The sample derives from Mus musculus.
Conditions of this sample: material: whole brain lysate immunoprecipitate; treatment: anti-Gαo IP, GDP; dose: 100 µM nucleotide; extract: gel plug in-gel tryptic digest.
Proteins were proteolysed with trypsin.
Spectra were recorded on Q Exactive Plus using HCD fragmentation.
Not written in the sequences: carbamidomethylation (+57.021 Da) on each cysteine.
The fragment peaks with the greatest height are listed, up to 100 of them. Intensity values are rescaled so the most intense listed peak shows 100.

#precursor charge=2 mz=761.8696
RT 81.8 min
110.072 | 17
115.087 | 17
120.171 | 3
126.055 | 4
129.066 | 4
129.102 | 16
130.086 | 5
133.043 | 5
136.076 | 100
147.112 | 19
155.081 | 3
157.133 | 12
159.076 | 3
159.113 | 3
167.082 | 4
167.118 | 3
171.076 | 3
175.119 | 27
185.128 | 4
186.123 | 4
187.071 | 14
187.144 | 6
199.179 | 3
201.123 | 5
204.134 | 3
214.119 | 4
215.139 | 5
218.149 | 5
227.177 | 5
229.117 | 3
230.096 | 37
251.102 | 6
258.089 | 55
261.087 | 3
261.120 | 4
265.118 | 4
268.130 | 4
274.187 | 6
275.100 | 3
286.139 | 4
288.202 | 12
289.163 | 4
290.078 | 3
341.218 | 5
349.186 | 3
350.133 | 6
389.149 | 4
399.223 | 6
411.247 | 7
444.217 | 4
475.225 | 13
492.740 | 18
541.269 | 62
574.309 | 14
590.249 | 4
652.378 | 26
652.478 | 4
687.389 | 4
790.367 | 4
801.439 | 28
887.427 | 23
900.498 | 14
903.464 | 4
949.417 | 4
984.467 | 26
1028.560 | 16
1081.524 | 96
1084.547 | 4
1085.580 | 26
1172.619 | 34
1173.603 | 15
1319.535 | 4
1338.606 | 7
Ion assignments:
* 133.043 = imm. C(cam)
* 157.133 = a2
* 167.118 = b2-H2O
* 175.119 = y1
* 185.128 = b2
* 286.139 = int. LDG
* 289.163 = y2
* 444.217 = y8++
* 475.225 = y4
* 492.740 = y9++
* 541.269 = y10++
* 590.249 = y5
* 790.367 = y7
* 887.427 = y8
* 984.467 = y9
* 1081.524 = y10
* 1338.606 = y12
Top candidate: ALPCPPPSLDGENR (confident, 99%)
Calculated monoisotopic mass: 1521.7246 Da | Error: +0.0 ppm | Bond coverage: 9 of 13 | From protein: Rho guanine nucleotide exchange factor 11 (Arhgef11, Q68FM7) | Protein positions: 1191-1204 | Species: Mus musculus | Measured neutral mass: 1521.725 Da